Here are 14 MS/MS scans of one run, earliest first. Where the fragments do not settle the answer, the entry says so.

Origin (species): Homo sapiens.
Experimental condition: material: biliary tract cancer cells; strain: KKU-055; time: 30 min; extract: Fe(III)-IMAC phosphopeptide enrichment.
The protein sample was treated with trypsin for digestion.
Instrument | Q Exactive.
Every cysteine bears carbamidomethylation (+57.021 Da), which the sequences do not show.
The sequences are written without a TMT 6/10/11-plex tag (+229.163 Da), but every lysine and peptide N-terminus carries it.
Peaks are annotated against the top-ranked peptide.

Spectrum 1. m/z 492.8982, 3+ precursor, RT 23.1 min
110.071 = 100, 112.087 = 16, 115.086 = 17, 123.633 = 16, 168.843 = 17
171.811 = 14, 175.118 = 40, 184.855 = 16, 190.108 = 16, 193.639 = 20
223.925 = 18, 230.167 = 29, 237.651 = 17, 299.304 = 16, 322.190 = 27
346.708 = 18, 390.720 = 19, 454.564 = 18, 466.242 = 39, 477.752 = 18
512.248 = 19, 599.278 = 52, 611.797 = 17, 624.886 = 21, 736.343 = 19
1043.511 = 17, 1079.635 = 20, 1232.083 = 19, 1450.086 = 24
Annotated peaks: 175.12 (y1) | 512.25 (y4) | 599.28 (y5) | 736.34 (y6) | 193.64 (b1^2+) | 322.19 (b4-H3PO4^2+) | 390.72 (b5-H3PO4^2+) | 477.75 (b7-H3PO4^2+) | 110.07 (imm(H)) | 112.09 (imm(R-NH3))
Likeliest peptide: RTSS[+79.9663]HSSSYR
ID confidence: weak
Not ruled out: RTS[+79.9663]SHSSSYR (very weak); RT[+79.9663]SSHSSSYR (very weak)
Observed mass: 1475.673 Da

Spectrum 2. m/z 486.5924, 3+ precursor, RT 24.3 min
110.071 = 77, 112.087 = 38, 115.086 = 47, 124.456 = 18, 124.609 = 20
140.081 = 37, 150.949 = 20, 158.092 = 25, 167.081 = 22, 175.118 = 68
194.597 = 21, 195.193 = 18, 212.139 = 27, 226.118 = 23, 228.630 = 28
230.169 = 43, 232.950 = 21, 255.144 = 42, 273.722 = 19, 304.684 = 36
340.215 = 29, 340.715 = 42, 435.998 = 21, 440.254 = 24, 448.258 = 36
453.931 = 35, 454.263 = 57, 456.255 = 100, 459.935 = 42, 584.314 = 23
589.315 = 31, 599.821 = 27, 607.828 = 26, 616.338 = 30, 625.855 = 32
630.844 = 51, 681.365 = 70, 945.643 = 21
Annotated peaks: none
Likeliest peptide: no confident match
Observed mass: 1456.755 Da

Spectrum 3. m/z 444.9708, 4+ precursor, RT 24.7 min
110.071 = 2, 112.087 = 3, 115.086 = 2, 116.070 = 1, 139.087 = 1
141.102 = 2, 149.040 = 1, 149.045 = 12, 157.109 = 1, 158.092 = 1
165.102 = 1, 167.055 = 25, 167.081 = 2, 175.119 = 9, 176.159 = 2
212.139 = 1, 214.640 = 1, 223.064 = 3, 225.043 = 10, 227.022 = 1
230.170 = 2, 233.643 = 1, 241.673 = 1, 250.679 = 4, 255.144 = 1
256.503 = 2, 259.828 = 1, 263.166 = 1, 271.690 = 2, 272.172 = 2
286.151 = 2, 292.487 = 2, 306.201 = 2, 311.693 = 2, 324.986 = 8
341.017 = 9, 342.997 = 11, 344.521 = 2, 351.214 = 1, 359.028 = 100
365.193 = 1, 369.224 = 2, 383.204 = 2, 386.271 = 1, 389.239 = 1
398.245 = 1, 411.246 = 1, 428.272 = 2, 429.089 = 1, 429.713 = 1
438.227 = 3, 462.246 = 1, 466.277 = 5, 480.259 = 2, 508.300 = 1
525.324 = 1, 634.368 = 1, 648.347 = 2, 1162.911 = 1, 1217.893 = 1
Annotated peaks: none
Likeliest peptide: no peptide assigned
Observed mass: 1775.854 Da

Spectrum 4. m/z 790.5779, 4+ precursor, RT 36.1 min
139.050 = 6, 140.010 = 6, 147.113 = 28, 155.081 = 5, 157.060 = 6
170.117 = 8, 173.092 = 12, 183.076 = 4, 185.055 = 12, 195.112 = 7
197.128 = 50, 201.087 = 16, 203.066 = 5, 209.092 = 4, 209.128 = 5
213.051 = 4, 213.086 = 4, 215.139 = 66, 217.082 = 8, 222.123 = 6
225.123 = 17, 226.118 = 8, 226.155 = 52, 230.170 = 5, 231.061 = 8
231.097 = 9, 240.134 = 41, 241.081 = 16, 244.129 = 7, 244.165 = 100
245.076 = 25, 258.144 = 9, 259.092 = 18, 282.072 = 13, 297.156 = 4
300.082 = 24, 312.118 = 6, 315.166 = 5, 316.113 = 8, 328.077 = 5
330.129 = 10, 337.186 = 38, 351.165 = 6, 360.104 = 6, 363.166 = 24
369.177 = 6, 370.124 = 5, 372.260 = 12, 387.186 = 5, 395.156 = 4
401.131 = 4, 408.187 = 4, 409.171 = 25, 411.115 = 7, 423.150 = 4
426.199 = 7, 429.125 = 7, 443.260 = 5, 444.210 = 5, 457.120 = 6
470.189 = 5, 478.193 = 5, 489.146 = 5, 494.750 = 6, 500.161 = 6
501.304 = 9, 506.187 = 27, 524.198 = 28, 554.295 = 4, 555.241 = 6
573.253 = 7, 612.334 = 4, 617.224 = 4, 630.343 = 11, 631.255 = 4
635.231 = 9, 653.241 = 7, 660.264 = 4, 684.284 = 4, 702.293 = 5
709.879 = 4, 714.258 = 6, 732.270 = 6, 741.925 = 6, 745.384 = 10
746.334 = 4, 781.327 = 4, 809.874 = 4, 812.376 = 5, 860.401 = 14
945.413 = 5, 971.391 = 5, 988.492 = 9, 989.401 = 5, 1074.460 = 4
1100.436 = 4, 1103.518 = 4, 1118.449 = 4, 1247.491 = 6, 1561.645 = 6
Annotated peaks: none
Likeliest peptide: not identified
Observed mass: 3158.282 Da

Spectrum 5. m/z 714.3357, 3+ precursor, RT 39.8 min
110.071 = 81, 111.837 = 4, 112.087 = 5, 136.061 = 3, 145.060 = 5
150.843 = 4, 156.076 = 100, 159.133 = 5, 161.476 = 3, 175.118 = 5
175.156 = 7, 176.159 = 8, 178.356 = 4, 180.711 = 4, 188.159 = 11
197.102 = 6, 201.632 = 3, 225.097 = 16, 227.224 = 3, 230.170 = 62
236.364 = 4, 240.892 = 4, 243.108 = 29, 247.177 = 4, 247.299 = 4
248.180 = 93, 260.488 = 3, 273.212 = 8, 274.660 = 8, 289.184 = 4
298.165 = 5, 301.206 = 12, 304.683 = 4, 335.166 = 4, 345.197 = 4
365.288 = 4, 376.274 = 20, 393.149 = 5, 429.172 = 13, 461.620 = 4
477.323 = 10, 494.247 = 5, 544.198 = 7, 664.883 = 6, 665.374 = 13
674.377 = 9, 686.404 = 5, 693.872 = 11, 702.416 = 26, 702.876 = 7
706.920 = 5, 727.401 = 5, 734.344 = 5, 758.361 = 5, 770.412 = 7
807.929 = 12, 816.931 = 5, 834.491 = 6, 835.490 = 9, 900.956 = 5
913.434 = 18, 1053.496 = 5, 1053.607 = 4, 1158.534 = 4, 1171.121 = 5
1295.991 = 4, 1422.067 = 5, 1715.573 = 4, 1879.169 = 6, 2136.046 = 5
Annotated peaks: none
Likeliest peptide: not identified
Observed mass: 2139.985 Da

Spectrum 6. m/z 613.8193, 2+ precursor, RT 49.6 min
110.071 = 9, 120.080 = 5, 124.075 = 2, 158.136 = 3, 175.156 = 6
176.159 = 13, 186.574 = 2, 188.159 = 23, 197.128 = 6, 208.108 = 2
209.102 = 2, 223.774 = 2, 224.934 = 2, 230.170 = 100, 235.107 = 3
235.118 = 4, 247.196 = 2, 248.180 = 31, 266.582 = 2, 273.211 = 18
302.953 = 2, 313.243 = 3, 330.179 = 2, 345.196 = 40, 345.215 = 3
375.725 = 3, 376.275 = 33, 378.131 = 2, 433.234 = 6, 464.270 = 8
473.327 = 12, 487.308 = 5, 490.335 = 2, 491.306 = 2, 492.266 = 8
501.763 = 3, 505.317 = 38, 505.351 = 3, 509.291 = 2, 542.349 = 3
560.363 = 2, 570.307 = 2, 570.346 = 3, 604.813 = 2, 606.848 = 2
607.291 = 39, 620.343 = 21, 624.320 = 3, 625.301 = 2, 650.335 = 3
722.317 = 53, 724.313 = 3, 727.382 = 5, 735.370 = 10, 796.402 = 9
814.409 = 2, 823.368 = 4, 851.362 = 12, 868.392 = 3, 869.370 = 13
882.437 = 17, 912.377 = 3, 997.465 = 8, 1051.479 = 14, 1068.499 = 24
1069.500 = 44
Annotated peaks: none
Likeliest peptide: not identified
Observed mass: 1225.624 Da

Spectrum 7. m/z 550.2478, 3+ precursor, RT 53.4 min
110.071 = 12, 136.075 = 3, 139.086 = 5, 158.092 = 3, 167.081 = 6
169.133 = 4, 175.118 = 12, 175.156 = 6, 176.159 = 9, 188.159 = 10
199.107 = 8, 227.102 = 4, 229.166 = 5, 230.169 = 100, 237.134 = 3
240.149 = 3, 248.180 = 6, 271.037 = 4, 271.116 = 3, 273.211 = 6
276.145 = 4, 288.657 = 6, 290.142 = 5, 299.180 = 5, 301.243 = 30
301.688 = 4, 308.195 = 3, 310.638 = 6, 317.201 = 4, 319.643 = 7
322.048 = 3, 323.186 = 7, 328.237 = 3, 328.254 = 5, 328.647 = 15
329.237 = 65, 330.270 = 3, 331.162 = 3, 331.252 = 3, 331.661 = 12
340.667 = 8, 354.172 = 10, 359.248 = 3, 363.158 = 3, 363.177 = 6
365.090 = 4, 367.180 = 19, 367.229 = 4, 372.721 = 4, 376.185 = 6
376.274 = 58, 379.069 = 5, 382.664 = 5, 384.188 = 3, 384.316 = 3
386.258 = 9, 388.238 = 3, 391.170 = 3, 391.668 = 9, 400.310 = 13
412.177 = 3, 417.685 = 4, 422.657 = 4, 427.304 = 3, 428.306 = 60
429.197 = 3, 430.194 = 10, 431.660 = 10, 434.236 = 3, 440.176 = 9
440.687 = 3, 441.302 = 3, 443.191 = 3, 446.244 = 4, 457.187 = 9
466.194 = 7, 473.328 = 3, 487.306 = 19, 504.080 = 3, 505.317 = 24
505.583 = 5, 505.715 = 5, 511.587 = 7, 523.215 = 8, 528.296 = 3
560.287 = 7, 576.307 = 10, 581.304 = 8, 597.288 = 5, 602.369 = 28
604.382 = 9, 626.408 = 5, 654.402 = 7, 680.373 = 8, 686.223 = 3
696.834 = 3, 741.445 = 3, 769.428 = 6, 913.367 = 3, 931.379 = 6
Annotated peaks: none
Likeliest peptide: no confident match
Observed mass: 1647.722 Da

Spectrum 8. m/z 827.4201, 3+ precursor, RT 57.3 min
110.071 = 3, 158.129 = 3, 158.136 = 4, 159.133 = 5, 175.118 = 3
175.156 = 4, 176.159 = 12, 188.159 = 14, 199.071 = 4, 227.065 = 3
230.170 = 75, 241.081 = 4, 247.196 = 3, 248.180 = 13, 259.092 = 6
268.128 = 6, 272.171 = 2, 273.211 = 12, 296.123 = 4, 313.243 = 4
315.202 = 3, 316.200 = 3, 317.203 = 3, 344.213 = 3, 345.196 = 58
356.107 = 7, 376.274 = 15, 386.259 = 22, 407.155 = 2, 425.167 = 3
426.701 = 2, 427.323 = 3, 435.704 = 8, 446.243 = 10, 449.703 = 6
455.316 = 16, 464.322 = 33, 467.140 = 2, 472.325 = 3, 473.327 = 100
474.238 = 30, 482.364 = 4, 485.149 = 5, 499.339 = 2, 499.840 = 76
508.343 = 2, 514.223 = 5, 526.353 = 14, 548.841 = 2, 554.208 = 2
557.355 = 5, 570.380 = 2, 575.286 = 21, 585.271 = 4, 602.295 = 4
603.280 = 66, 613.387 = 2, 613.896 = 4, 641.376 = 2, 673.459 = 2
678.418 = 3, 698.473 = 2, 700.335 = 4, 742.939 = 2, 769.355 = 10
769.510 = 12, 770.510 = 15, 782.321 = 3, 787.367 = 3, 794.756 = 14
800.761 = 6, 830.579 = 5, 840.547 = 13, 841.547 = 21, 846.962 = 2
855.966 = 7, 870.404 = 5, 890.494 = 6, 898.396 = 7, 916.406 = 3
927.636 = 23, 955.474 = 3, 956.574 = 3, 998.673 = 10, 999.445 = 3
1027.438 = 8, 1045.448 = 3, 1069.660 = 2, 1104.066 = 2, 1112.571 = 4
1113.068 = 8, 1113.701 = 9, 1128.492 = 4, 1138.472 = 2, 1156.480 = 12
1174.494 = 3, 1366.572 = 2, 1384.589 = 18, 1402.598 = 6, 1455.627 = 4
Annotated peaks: none
Likeliest peptide: unassigned
Observed mass: 2479.238 Da

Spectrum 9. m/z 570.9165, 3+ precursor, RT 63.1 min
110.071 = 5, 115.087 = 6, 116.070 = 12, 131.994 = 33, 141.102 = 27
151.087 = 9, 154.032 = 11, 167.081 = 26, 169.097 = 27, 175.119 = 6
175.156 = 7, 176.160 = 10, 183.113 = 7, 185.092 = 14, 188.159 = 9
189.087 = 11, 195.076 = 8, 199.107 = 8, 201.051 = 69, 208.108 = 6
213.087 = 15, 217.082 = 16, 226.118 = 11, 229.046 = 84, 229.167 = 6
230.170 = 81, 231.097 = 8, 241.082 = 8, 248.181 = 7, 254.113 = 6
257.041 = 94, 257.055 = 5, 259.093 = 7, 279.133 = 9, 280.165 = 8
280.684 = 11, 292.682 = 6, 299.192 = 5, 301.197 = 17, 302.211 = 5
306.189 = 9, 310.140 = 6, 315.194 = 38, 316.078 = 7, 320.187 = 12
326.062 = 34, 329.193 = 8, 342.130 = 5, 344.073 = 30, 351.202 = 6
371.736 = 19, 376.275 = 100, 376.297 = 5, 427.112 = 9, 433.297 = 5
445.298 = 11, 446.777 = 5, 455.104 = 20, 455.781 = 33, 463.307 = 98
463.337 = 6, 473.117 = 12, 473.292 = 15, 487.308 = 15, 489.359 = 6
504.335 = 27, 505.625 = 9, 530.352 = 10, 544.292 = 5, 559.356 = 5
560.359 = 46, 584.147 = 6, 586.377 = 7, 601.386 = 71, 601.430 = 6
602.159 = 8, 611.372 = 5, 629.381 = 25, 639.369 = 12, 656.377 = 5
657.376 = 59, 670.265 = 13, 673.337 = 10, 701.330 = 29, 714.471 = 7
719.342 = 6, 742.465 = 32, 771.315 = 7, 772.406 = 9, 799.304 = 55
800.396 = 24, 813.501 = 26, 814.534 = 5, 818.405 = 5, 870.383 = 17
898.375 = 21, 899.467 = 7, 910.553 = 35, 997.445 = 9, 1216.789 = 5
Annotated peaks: none
Likeliest peptide: no reliable match
Observed mass: 1709.728 Da

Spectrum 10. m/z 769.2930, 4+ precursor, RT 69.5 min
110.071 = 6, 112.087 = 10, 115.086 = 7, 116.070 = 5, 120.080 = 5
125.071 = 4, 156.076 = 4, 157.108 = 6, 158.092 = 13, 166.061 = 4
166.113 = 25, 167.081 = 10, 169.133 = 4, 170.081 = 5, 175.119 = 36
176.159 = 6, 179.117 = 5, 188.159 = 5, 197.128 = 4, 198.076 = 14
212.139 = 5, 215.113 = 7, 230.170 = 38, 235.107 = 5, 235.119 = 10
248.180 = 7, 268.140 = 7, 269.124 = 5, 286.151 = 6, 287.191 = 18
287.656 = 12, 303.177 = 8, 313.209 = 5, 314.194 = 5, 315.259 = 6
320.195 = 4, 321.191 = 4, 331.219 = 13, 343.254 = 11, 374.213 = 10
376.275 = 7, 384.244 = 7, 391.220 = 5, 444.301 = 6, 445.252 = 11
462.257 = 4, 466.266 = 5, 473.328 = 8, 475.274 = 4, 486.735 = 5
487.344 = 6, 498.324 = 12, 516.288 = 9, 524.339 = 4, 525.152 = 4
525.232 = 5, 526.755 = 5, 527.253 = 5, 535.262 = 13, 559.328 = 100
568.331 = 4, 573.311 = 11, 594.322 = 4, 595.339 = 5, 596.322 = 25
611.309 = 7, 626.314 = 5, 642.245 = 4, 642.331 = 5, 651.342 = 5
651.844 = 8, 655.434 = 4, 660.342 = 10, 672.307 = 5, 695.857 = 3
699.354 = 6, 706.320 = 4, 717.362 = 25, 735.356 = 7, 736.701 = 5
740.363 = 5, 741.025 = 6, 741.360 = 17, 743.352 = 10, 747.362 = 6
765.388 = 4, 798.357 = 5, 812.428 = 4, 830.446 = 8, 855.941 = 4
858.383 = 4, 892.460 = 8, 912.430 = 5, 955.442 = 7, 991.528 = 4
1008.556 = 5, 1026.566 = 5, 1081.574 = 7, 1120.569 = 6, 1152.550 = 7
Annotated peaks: none
Likeliest peptide: unassigned
Observed mass: 3073.143 Da

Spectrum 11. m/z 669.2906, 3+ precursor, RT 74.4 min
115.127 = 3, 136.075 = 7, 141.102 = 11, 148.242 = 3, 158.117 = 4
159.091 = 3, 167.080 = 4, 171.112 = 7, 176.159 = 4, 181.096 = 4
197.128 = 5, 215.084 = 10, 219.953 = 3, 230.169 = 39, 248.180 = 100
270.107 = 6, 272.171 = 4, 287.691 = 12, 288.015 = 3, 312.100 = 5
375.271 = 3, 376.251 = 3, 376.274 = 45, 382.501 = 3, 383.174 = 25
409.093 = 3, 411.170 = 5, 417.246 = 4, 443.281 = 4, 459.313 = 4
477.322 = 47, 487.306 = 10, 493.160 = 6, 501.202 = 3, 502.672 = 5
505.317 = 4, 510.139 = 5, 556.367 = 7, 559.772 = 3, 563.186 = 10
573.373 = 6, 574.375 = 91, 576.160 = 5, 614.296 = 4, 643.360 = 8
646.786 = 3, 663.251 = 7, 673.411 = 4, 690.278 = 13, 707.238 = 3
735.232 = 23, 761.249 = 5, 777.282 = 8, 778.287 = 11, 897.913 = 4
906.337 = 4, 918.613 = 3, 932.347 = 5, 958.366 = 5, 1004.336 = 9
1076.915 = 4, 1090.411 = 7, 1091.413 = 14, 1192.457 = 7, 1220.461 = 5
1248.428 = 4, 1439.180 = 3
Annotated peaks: none
Likeliest peptide: no confident match
Observed mass: 2004.850 Da

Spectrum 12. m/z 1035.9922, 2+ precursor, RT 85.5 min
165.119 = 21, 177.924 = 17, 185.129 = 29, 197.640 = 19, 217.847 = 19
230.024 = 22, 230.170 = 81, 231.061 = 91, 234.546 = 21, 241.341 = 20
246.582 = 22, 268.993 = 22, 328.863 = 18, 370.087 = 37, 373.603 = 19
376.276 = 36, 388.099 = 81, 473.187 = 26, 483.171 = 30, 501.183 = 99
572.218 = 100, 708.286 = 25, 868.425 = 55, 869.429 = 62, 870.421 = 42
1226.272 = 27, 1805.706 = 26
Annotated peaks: none
Likeliest peptide: no reliable match
Observed mass: 2069.970 Da

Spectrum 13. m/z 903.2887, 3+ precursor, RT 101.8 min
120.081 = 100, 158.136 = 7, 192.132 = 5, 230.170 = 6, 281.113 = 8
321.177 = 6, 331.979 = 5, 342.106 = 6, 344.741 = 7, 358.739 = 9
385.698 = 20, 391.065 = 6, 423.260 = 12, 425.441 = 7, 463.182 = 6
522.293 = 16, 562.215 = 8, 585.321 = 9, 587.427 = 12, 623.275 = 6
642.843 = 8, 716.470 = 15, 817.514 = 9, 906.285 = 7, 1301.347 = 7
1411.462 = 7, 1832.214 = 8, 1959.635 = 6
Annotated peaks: none
Likeliest peptide: no reliable match
Observed mass: 2706.844 Da

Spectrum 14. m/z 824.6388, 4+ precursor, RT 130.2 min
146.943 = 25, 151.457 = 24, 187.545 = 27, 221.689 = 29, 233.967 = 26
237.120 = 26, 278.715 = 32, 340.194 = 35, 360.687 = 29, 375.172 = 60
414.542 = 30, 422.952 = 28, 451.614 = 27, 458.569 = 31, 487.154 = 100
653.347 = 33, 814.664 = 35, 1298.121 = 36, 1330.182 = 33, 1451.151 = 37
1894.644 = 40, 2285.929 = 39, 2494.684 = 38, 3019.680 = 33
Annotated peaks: none
Likeliest peptide: unidentified
Observed mass: 3294.526 Da